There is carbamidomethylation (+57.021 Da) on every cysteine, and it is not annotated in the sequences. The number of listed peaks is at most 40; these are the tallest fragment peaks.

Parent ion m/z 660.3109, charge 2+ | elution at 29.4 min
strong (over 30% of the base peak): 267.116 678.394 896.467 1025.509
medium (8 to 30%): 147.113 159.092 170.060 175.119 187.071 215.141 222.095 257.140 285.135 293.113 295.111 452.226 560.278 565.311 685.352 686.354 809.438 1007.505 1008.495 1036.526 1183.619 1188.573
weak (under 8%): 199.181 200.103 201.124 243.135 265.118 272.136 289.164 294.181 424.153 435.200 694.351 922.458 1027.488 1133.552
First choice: MYESMLIYNR (near certain, 99%)
Modified residues: none; Precursor error: +1.7 ppm; Intensity explained: 63%; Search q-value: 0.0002; Observed mass: 1318.607 Da; Stretches of unproven order: none
Identified fragments: y1 175.12, internal YE-28 265.12, a2 267.12, y2-17 272.14, y2 289.16, internal YE 293.11, b2 295.11, b3 424.15, y3-17 435.20, y3 452.23, y4 565.31, y5 678.39, y6 809.44, y7 896.47, y8-18 1007.51, y8 1025.51, y9 1188.57

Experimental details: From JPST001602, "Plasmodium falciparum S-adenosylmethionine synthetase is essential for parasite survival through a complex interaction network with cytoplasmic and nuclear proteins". The sample: organism: Plasmodium falciparum; strain: NF54; extract: streptavidin pull-down of biotinylated proteins; method: nanoLC-MS/MS Orbitrap Exploris 480 DDA positive mode. Protease used: trypsin. The method of fragmentation was HCD.